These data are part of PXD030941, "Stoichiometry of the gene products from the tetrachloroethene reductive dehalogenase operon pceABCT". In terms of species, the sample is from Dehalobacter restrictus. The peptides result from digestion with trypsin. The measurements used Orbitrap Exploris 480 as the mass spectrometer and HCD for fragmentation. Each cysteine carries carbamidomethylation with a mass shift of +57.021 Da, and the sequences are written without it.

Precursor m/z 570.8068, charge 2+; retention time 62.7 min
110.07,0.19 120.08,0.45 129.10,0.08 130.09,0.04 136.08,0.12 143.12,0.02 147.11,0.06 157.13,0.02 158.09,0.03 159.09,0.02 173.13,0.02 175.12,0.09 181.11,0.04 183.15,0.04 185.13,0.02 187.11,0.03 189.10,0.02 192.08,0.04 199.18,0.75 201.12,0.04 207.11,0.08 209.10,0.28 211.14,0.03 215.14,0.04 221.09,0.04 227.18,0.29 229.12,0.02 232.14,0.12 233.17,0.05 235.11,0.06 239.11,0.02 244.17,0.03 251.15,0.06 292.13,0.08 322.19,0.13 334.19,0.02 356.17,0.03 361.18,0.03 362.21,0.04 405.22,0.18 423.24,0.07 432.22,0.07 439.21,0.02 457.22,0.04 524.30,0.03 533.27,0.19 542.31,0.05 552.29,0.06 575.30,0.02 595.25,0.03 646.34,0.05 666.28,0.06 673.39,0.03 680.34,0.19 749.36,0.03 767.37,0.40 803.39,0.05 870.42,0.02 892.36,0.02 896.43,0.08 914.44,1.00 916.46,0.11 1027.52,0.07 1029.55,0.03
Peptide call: IIFSFTAEGR (99%)
Modified residues: none | Chemical formula: C53H81N13O15 | Monoisotopic mass: 1139.5975 Da | Bond coverage: 9 of 9 | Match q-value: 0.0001 | Protein's organism: Dehalobacter restrictus
Fragment assignments: y8 914.44; a2 199.18; immonium F 120.08; y7 767.37; b2 227.18; y6 680.34; y5 533.27; y2 232.14; y1 175.12; int(FS-CO) 207.11; y8-H2O 896.43; y4 432.22; y9 1027.52; int(FS) 235.11; y3 361.18; y1-NH3 158.09; y7-H2O 749.36